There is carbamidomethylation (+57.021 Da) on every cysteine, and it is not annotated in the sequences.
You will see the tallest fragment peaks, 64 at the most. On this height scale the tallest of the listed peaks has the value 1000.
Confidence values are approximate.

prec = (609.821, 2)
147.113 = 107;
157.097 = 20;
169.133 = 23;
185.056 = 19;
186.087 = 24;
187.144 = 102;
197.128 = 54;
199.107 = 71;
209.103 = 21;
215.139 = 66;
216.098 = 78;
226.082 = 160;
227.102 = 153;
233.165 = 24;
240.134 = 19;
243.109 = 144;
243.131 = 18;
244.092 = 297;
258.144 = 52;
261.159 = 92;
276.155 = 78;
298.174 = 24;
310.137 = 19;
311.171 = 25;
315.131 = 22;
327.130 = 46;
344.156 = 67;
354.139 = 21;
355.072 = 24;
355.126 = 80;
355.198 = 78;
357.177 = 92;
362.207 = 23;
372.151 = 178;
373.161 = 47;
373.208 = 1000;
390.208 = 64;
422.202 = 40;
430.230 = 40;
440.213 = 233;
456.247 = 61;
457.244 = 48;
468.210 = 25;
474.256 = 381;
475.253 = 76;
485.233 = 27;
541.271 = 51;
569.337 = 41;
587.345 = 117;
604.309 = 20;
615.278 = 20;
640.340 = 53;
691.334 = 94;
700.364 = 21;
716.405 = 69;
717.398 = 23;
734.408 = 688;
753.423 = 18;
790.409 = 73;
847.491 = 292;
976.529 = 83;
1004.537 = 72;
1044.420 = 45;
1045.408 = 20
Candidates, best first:
#1 GANEIFLTPEK: 99%
Modifications: none
Elemental formula: C55H87N13O18
Calculated monoisotopic mass: 1217.6292 Da
Explained intensity: 77%
Bonds covered: 8 of 10
Observed mass: 1217.627 Da
Order taken from the database: G1-N3
Peak identities:
147.11	y(1)
186.09	internal AN
187.14	internal LT-28
197.13	internal LT-18
199.11	internal TP
215.14	internal LT
216.10	internal NE-28
226.08	b(3)-17
227.10	internal PE
233.17	internal IF-28
243.11	b(3)
244.09	internal NE
258.14	y(2)-18
261.16	internal IF
276.16	y(2)
315.13	internal ANE
344.16	a(4)
354.14	b(4)-18
355.13	b(4)-17
355.20	y(3)-18
357.18	internal NEI
362.21	internal FLT
372.15	b(4)
373.21	y(3)
456.25	y(4)-18
468.21	b(5)-17
474.26	y(4)
485.23	b(5)
587.35	y(5)
615.28	b(6)-17
734.41	y(6)
847.49	y(7)
976.53	y(8)

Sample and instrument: Protein cleavage by trypsin. Tandem mass spectra were obtained by HCD.